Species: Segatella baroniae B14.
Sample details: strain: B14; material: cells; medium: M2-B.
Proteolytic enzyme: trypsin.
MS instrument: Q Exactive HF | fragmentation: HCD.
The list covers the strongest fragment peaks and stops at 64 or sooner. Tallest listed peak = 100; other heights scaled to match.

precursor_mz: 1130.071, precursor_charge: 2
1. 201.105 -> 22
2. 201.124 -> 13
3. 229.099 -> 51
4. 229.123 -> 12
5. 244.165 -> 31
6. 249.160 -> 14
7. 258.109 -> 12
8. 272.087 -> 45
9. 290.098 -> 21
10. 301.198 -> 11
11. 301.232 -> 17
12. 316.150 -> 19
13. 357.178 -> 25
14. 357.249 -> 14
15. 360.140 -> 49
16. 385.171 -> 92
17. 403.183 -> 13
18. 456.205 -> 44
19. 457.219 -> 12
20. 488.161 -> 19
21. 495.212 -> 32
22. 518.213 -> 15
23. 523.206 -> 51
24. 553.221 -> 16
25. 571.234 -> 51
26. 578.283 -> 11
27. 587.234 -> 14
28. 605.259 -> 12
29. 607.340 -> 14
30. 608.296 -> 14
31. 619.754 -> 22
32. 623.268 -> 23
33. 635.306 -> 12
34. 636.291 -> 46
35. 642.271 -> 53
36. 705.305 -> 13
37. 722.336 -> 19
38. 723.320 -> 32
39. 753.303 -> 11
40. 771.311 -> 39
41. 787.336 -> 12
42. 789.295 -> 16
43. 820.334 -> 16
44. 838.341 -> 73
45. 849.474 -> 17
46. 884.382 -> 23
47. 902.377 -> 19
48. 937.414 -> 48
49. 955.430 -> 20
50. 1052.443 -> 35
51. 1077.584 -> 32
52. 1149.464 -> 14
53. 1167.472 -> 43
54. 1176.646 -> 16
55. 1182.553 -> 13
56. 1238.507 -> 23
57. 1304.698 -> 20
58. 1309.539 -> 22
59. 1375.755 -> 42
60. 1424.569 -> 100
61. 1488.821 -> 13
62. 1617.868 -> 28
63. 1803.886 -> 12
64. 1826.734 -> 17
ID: [Formyl]-QDLADAELAQVEVLESYLPK - strong
Elemental formula: C100H159N23O36
Cleavages seen: 14 of 19
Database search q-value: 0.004
Precursor neutral mass: 2258.127 Da
Order not fixed by the main ion series: Q1-D2, E12-V13, L14-E15, S16-Y17, P19-K20
Fragment ions: 244.165 is y2, 258.109 is ADA internal, 272.087 is b2, 357.178 is a3, 357.249 is y3, 385.171 is b3, 456.205 is b4, 553.221 is b5-H2O, 571.234 is b5, 607.340 is y5, 642.271 is b6, 753.303 is b7-H2O, 771.311 is b7, 849.474 is y7, 884.382 is b8, 937.414 is b9-H2O, 955.430 is b9, 1077.584 is y9, 1176.646 is y10, 1182.553 is b11, 1304.698 is y11, 1375.755 is y12, 1488.821 is y13, 1617.868 is y14